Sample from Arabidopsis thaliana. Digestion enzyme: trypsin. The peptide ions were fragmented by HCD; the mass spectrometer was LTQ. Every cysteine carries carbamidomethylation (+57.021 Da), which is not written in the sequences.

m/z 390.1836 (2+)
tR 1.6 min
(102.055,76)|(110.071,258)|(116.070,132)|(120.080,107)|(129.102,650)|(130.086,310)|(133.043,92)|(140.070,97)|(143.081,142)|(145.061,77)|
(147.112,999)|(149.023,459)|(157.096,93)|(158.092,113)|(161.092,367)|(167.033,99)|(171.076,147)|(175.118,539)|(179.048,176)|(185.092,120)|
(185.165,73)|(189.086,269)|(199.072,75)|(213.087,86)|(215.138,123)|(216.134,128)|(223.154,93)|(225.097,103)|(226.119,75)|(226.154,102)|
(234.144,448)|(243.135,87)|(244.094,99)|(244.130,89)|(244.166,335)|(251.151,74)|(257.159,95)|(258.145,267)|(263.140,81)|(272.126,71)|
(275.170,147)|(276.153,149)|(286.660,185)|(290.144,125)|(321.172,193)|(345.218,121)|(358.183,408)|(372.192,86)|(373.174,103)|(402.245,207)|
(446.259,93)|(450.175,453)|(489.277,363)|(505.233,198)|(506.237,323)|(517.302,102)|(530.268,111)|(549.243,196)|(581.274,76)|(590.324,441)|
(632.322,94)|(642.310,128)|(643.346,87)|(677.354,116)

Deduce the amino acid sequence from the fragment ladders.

Taking the precursor at m/z 390.1836 with its charge of 2+, we get a neutral mass of 778.353 Da.

y ladder (C-terminus first), start = water + proton (19.018):
y1 147.112: +128.094 = K
y2 244.166: +97.054 = P
y3 345.218: +101.052 = T
y4 446.259: +101.041 = T
y5 517.302: +71.043 = A
y6 632.322: +115.020 = D
The whole peptide (MH+) lies 147.04 above the last y ion, matching M(+15.99)

Answer: the peptide is M[Oxidation]DATTPK, with calculated mass 778.353 Da.

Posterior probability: 0.98
Peak identities: 129.10: y1-H2O; 130.09: y1-NH3; 147.11: y1; 199.07: b2-CH4SO; 226.15: y2-H2O; 244.17: y2; 345.22: y3; 358.18: precursor-CH4SO++; 446.26: y4; 517.30: y5; 632.32: y6